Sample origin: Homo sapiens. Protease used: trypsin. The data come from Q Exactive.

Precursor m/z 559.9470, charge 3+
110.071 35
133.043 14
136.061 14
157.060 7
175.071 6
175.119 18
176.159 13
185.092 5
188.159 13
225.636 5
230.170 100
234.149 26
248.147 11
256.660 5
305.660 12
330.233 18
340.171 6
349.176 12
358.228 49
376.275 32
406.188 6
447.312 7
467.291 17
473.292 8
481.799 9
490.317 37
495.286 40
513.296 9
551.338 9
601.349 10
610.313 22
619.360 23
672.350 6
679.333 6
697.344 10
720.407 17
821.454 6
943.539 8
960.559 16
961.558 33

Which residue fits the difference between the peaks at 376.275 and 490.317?
Here the gap is 114.042, a match for asparagine (N) with its residue mass of 114.043.

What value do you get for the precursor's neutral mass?
1676.819 Da, which is the difference m/z − 1.00728 multiplied by 3.

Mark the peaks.
y1 +K[TMT6plex] at 376.275, y2 +N at 490.317, y3 +E at 619.360, y4 +T at 720.407, y5 +T at 821.454, b1 +[TMT6plex]-Q at 358.228, b2 +H at 495.286, b2++ at 248.147, b3 +N[Deamidated] at 610.313, b3++ at 305.660, b4 +S at 697.344, b4++ at 349.176, y2-NH3 at 473.292, y3-H2O at 601.349, b4-H2O at 679.333, b4-H2O++ at 340.171, a1 at 330.233, a2 at 467.291, immonium H at 110.071, immonium C(cam) at 133.043, whole tag at 230.170

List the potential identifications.
  [TMT6plex]-QHN[Deamidated]SC[Carbamidomethyl]TTENK[TMT6plex] | 99%

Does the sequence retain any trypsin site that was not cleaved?
No missed cleavages.

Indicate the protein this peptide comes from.
Integrin alpha-1 (ITGA1, P56199), residues 554 to 563.

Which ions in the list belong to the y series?
y1, y2, y3, y4 and y5.